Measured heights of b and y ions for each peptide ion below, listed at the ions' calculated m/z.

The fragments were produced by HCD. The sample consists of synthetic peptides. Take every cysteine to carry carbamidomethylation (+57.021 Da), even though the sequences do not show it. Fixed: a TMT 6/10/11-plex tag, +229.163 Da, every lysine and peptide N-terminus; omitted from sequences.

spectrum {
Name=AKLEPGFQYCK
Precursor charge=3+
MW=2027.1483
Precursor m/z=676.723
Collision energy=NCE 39
268.6568 <3> y2++
301.2073 <9> b1
329.7362 <18> b2++
376.2757 <35> y1
386.2783 <21> b3++
450.7996 <100> b4++
499.3260 <15> b5++
527.8367 <37> b6++
536.3064 <53> y2
564.7891 <7> y7++
601.3709 <23> b7++
658.4652 <15> b2
665.4002 <31> b8++
699.3697 <48> y3
746.9318 <4> b9++
771.5493 <12> b3
826.9471 <1> b10++
827.4283 <18> y4
864.4814 <2> y10++
900.5919 <24> b4
974.4967 <7> y5
1031.5182 <8> y6
1054.6661 <4> b6
1128.5709 <28> y7
1201.7345 <3> b7
1257.6135 <2> y8
1329.7931 <2> b8
1370.6976 <2> y9
}

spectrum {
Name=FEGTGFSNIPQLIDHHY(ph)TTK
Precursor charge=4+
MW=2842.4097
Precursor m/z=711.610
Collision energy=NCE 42
376.2757 <48> y1
377.2386 <22> b1
477.3234 <17> y2
479.7335 <33> y5++
506.2812 <30> b2
548.2629 <38> y6++
563.3027 <23> b3
578.3711 <40> y3
605.7764 <13> y7++
662.3184 <13> y8++
664.3503 <30> b4
718.8605 <10> y9++
721.3718 <100> b5
821.4008 <35> y4
831.4161 <23> y11++
868.4402 <35> b6
955.4723 <23> b7
958.4597 <22> y5
1069.5151 <47> b8
1095.5186 <10> y6
1182.5992 <5> b9
1210.5455 <5> y7
}

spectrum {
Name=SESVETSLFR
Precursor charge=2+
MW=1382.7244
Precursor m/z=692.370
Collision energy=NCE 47
175.1190 <100> y1
317.2022 <29> b1
322.1874 <16> y2
435.2714 <9> y3
446.2448 <39> b2
522.3035 <9> y4
533.2769 <79> b3
534.2720 <12> y9++
623.3511 <22> y5
632.3453 <59> b4
752.3937 <4> y6
761.3879 <47> b5
851.4622 <4> y7
862.4355 <17> b6
938.4942 <9> y8
949.4676 <9> b7
1067.5367 <3> y9
}

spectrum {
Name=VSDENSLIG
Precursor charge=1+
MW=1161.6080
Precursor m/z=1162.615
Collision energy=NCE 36
329.2386 <46> b1
416.2707 <22> b2
531.2976 <100> b3
660.3402 <42> b4
774.3831 <62> b5
861.4152 <100> b6
974.4992 <43> b7
1087.5833 <14> b8
}

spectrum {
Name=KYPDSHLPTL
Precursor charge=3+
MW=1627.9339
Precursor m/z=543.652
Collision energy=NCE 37
132.1019 <2> y1
233.1496 <19> y2
294.2177 <2> b1++
330.2024 <36> y3
375.7494 <5> b2++
443.2864 <2> y4
481.7892 <53> b4++
525.3052 <49> b5++
580.3453 <50> y5
587.4281 <3> b1
593.8347 <100> b6++
650.3767 <14> b7++
750.4915 <2> b2
962.5712 <3> b4
1049.6031 <4> b5
}

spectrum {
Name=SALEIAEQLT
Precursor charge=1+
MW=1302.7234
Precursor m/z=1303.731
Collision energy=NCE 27
317.2022 <3> b1
388.2393 <4> b2
501.3234 <9> b3
630.3660 <36> b4
743.4501 <51> b5
814.4872 <44> b6
943.5298 <60> b7
1071.5884 <90> b8
1184.6724 <100> b9
}

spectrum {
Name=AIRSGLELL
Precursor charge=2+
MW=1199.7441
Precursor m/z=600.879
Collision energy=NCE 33
132.1019 <7> y1
245.1860 <13> y2
301.2073 <6> b1
329.2159 <2> b4++
357.7266 <2> b5++
414.2687 <4> b6++
478.7899 <70> b7++
487.3126 <7> y4
535.3320 <44> b8++
544.3341 <100> y5
570.3925 <2> b3
787.4672 <1> y7
827.5300 <1> b6
900.5513 <3> y8
956.5726 <6> b7
1069.6567 <1> b8
}